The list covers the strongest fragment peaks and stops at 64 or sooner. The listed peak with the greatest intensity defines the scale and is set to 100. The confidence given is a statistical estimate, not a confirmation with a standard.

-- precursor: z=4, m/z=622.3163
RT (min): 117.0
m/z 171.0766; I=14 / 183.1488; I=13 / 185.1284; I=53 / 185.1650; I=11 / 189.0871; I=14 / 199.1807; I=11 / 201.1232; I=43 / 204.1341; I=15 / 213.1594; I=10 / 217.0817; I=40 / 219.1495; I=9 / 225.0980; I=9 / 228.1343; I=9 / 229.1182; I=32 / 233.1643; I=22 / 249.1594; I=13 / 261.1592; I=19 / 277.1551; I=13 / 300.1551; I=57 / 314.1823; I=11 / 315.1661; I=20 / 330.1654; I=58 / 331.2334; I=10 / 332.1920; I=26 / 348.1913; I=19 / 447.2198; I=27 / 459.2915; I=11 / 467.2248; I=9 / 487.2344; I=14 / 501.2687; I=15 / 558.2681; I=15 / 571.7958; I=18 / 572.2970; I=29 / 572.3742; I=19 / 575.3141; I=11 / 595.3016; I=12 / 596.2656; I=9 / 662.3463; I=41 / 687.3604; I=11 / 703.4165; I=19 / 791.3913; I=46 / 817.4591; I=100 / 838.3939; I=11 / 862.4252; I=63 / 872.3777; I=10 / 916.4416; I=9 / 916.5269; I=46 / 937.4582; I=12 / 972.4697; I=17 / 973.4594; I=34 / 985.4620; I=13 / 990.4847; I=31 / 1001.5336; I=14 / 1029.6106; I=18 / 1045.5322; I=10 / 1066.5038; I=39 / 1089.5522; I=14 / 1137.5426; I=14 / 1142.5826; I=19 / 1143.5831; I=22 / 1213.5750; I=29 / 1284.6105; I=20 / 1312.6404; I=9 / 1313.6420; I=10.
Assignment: LADLLESHLEEFVQAESKDQGK - 0.99
Modified residues: none; Molecular formula: C108H172N28O39; Calculated monoisotopic mass: 2485.2336 Da; Bonds covered: 12 of 21; Protein's organism: Dicentrarchus labrax
Fragment assignments: 185.1284 = b2 | 204.1341 = y2 | 300.1551 = b3 | 314.1823 = y3-H2O | 315.1661 = y3-NH3 | 330.1654 = int(LES) | 332.1920 = y3 | 447.2198 = y4 | 467.2248 = int(LESH) | 487.2344 = y9-NH3^2 | 575.3141 = y5 | 662.3463 = y6 | 791.3913 = y7 | 862.4252 = y8 | 916.4416 = y16^2 | 972.4697 = y9-H2O | 973.4594 = y9-NH3 | 990.4847 = y9 | 1089.5522 = y10

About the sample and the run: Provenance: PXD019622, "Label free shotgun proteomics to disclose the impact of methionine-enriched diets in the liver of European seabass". Material from Dicentrarchus labrax was analysed. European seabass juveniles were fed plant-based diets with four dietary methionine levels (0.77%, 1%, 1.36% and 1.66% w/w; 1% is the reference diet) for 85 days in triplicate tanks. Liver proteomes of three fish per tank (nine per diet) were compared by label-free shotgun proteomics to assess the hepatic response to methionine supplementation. Conditions of this sample: material: liver; time: 85 days of feeding. For digestion, trypsin was used. The mass spectrometer was Q Exactive.